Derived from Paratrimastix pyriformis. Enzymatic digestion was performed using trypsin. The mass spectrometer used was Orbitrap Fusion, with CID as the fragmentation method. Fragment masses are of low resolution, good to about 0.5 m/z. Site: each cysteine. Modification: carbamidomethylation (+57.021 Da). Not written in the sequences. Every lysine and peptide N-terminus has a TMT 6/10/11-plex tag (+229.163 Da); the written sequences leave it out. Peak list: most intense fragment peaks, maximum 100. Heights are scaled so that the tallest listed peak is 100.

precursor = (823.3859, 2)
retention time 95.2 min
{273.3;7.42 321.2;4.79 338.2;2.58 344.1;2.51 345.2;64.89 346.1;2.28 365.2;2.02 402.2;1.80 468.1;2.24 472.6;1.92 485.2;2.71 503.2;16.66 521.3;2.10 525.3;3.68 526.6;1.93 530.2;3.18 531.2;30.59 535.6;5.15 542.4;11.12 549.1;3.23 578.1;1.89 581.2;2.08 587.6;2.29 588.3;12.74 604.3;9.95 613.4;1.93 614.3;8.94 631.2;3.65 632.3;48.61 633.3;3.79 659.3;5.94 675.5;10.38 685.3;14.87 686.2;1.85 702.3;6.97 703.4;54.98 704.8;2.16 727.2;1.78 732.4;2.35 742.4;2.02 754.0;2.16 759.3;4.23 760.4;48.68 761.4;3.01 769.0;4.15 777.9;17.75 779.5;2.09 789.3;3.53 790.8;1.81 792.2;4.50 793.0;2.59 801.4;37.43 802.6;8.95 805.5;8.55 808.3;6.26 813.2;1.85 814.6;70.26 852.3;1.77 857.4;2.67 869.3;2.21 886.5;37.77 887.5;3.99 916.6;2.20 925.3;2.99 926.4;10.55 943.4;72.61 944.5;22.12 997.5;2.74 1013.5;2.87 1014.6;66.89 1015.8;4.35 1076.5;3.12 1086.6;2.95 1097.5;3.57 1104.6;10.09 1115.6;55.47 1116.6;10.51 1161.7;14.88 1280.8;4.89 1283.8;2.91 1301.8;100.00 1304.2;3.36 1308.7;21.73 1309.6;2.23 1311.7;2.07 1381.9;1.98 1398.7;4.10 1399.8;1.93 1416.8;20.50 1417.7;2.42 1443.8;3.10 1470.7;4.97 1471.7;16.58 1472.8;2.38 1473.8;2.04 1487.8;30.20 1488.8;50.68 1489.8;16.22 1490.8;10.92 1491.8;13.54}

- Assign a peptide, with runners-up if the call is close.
  1) DWTAGPSCGFYR [99%]

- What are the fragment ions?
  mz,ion
338.2,y2
485.2,y3
542.4,y4
702.3,y5
789.3,y6
886.5,y7
943.4,y8
1014.6,y9
1115.6,y10
1301.8,y11
345.2,b1
531.2,b2
632.3,b3
703.4,b4
760.4,b5
857.4,b6
1104.6,b8
1161.7,b9
1308.7,b10
1471.7,b11
321.2,y2-NH3
525.3,y4-NH3
997.5,y9-NH3
1097.5,y10-H2O
614.3,b3-H2O
742.4,b5-H2O
1086.6,b8-H2O
503.2,a2
604.3,a3
675.5,a4
732.4,a5
916.6,a7
1076.5,a8
1443.8,a11
685.3,b4-H2O or y5-NH3
926.4,y8-NH3 or b7-H2O
814.6,prec-H2O++
633.3,b3 isotope
761.4,b5 isotope
887.5,y7 isotope
1116.6,y10 isotope
1309.6,b10 isotope
1472.8,b11 isotope

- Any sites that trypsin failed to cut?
  Missed cleavages: none.

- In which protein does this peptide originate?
  Alpha-galactosidase (PAPYR_53, A0ABQ8V192), residues 210 to 221.